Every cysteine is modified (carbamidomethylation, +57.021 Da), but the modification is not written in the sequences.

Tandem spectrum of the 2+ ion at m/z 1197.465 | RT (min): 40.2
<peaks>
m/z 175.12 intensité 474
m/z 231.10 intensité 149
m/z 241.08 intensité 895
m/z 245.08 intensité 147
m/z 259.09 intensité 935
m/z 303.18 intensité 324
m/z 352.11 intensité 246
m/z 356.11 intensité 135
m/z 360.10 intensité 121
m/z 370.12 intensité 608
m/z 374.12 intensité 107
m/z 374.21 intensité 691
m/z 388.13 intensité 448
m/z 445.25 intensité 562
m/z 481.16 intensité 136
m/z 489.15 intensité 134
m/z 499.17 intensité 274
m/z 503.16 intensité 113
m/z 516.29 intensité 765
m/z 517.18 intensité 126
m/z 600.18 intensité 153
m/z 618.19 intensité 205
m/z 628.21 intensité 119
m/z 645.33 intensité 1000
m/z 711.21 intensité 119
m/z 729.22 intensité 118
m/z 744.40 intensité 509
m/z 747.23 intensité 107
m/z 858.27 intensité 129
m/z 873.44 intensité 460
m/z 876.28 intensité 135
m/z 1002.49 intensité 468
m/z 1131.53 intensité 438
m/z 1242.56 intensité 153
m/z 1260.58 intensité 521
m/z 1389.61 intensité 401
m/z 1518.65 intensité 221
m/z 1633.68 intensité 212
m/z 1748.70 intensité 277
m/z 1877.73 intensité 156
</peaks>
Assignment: EEEEEDDEEEEEEVEAAAQR, 99%
Modified residues: none | Formula: C93H140N24O50 | Theoretical neutral mass: 2392.9150 Da | Explained intensity: 91% | Cleavages seen: 18 of 19 | From protein: 1-phosphatidylinositol 4,5-bisphosphate phosphodiesterase delta-3 (PLCD3, Q8N3E9) | Protein's organism: Homo sapiens | Precursor neutral mass: 2392.915 Da
Peak annotations:
- y(1), 175.12
- a(2), 231.10
- b(2)-H2O, 241.08
- internal-ED, 245.08
- b(2), 259.09
- y(2), 303.18
- internal-EED-H2O, 356.11
- internal-EDD, 360.10
- b(3)-H2O, 370.12
- internal-EED, 374.12
- y(3), 374.21
- b(3), 388.13
- y(4), 445.25
- internal-EEDD, 489.15
- b(4)-H2O, 499.17
- internal-EEED, 503.16
- y(5), 516.29
- b(4), 517.18
- b(5)-H2O, 628.21
- y(6), 645.33
- y(7), 744.40
- b(7)-H2O, 858.27
- y(8), 873.44
- b(7), 876.28
- y(9), 1002.49
- y(10), 1131.53
- y(11)-H2O, 1242.56
- y(11), 1260.58
- y(12), 1389.61
- y(13), 1518.65
- y(14), 1633.68
- y(15), 1748.70

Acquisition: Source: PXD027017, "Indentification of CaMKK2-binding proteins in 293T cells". Organism: Homo sapiens. Digestion protease: trypsin. Which instrument and fragmentation? Q Exactive and HCD.